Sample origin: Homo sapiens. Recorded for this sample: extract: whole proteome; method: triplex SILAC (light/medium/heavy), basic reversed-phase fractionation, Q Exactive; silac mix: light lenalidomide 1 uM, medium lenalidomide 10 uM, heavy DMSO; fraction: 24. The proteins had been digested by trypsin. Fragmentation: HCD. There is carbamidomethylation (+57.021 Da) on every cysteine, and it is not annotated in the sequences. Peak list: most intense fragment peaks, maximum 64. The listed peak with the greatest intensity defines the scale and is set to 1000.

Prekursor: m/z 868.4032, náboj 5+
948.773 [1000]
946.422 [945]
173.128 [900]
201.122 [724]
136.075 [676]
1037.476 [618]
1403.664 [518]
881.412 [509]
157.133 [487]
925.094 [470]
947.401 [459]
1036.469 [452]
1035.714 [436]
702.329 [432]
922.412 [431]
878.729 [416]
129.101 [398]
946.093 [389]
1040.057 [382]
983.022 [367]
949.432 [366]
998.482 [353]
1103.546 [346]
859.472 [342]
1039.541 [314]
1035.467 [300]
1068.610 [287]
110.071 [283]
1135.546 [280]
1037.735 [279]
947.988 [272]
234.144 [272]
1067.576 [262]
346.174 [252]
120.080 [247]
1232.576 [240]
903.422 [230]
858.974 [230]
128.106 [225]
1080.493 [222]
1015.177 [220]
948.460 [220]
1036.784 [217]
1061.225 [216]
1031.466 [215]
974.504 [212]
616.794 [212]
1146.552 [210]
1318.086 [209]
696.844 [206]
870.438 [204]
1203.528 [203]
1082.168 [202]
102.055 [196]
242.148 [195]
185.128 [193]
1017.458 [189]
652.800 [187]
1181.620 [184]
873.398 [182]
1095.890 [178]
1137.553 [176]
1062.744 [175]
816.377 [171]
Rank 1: VTYLVHNFEEGGGVAMGMYNQDKSIEDFAHSSFQMALSK
Confidence in the match: probable, 90%
Lower-ranked matches: -
Modified residues: none; Formula: C191H285N49O61S3; Monoisotopic mass: 4336.9868 Da; Precursor mass error: -1.6 ppm; Bond coverage: 12 of 38; Source protein: Isocitrate dehydrogenase [NADP] cytoplasmic (IDH1, O75874); Residues: 165-203
Peak annotations: 234.144 is y2 | 998.482 is y9 | 1135.546 is y10 | 878.729 is y23+++ | 922.412 is y24+++ | 946.093 is y25+++ | 201.122 is b2 | 974.504 is b8 | 1103.546 is b9 | 1232.576 is b10 | 616.794 is b10++ | 1403.664 is b13 | 702.329 is b13++ | 881.412 is b17++ | 129.101 is y1-H2O | 346.174 is b3-H2O | 173.128 is a2 | 102.055 is imm. E | 110.071 is imm. H | 120.080 is imm. F | 136.075 is imm. Y | 946.422 is y25+++ 13C